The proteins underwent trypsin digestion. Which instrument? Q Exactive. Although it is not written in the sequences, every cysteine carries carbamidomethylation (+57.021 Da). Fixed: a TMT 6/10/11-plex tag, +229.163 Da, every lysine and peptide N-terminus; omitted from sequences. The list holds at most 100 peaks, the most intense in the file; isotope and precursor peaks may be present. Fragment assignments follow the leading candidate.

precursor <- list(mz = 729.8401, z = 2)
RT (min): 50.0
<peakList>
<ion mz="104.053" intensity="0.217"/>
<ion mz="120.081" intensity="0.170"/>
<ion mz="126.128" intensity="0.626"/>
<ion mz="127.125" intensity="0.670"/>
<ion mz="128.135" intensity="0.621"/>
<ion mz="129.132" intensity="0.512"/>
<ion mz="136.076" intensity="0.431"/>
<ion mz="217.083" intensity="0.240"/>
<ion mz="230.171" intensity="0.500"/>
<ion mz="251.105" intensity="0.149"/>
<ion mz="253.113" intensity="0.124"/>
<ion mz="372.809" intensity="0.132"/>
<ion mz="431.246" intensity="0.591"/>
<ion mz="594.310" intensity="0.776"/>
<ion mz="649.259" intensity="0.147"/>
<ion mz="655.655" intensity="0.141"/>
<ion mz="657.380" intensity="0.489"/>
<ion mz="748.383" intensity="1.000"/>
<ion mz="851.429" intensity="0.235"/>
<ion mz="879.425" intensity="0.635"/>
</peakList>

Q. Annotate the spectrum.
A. 104.053: immonium M, 126.128: reporter, 127.125: reporter, 128.135: reporter, 129.132: reporter, 136.076: immonium Y, 217.083: int TD, 230.171: cleaved tag, 251.105: y2, 431.246: b2, 594.310: b3, 748.383: b5, 851.429: a6, 879.425: b6

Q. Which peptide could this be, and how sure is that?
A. NSYPGMITDTM, probability 0.99

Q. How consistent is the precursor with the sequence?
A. Calculated m/z 729.8439 implies an error of -5.3 ppm.

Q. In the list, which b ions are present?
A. b2, b3, b5 and b6.

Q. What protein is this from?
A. Serine protease 59, tandem duplicate 2 isoform X1 (prss59.2, A0AC58HF42), residues 183 to 193 (shared; other genes: 1).